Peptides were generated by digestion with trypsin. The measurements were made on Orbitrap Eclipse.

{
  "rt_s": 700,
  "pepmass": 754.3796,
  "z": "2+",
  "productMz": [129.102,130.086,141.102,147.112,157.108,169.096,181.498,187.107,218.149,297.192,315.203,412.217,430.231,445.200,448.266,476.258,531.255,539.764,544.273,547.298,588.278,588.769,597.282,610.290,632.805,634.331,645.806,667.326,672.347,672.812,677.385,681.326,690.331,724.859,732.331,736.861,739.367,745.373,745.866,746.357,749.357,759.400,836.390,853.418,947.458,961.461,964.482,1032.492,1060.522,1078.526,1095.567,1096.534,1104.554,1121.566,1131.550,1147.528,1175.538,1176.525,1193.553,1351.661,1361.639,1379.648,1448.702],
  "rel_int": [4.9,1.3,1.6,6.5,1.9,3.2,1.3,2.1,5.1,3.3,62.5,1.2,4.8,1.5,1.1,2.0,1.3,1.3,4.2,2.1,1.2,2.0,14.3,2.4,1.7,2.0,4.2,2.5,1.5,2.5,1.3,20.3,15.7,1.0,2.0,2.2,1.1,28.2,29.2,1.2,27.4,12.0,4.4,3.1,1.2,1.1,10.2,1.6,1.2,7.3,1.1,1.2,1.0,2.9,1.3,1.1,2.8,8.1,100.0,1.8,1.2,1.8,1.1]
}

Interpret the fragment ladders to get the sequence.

Neutral precursor mass: 1506.745 Da, from m/z 754.3796 at charge 2+.

From the C-terminus, the y series, with water plus one proton (19.018) as its origin:
y1 147.112: +128.094 = K
y2 218.149: +71.037 = A
y3 315.203: +97.054 = P
y4 430.231: +115.028 = D
y5 544.273: +114.042 = N
y7 759.400: +215.127 = perhaps K + S (order unknown)
y9 961.461: +202.061 = perhaps A + M, or D + S (order unknown)
y10 1032.492: +71.031 = A
What is left from the last y ion to MH+: 475.26 = a stretch that the mass alone does not identify

Beginning at a proton (1.007), read the b ions from the N-terminus:
b 476.258: +475.251 = a stretch that the mass alone does not identify
b 547.298: +71.040 = A
b 634.331: +87.033 = S
b 749.357: +115.026 = D
b 836.390: +87.033 = S
b 964.482: +128.092 = K
b 1078.526: +114.044 = N
b 1193.553: +115.027 = D
b 1361.639: +168.086 = perhaps A + P (order unknown)
From the last b ion up to MH+ less water: 128.10 = K

Reading, N- to C-terminus: [475.251]ASDSKNDPAK (unresolved stretches are given as masses).

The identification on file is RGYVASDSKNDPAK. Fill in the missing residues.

475.251 = RGYV (calculated 475.254)
Peptide mass: 1506.743 Da (calculated).

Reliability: 99%
Fragment ions:
| m/z | ion |
|---|---|
| 129.102 | y1-H2O |
| 130.086 | y1-NH3 |
| 141.102 | PA-CO internal |
| 147.112 | y1 |
| 169.096 | PA internal |
| 218.149 | y2 |
| 297.192 | y3-H2O |
| 315.203 | y3 |
| 412.217 | y4-H2O |
| 430.231 | y4 |
| 445.200 | DSKN internal |
| 448.266 | a4 |
| 476.258 | b4 |
| 531.255 | b10-NH3 2+ |
| 539.764 | b10 2+ |
| 544.273 | y5 |
| 547.298 | b5 |
| 588.278 | b11-H2O 2+ |
| 588.769 | b11-NH3 2+ |
| 597.282 | b11 2+ |
| 634.331 | b6 |
| 645.806 | b12 2+ |
| 667.326 | y13-H2O 2+ |
| 672.812 | b13-NH3 2+ |
| 681.326 | b13 2+ |
| 732.331 | b7-NH3 |
| 745.373 | precursor-H2O 2+ |
| 745.866 | precursor-NH3 2+ |
| 749.357 | b7 |
| 759.400 | y7 |
| 836.390 | b8 |
| 947.458 | b9-NH3 |
| 961.461 | y9 |
| 964.482 | b9 |
| 1032.492 | y10 |
| 1060.522 | b10-H2O |
| 1078.526 | b10 |
| 1175.538 | b11-H2O |
| 1176.525 | b11-NH3 |
| 1193.553 | b11 |
| 1361.639 | b13 |